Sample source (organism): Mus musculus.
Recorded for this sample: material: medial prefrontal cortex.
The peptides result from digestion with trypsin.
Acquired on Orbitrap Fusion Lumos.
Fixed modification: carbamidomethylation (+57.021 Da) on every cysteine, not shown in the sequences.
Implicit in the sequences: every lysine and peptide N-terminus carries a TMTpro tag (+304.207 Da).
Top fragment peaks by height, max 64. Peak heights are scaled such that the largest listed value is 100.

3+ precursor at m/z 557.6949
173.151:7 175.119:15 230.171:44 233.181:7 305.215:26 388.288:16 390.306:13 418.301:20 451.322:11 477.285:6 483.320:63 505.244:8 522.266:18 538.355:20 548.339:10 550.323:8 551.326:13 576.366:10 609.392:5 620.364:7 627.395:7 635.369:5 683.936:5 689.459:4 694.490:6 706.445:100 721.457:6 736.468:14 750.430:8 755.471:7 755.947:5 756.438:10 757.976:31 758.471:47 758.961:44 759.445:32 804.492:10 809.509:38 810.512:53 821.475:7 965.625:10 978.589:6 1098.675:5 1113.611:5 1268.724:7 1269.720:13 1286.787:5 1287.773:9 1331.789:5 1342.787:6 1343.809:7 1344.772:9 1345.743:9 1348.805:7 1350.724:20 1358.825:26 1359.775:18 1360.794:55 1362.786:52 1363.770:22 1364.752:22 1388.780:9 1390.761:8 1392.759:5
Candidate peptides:
  IKDPASK (99%)
Chemical formula: C57[13C]21H134N12[15N]6O20
Monoisotopic mass: 1670.0548 Da
Mass error: +4.8 ppm
Source protein: Lysosomal alpha-glucosidase (Gaa, P70699)
Taxon: Mus musculus
Measured neutral mass: 1670.063 Da
Fragment ions:
whole tag 305.215
a1 390.306
b1 418.301
y1 451.322
b3^2 483.320
y2 538.355
y3 609.392
y6^2 627.395
y4 706.445
y5 821.475
b3 965.625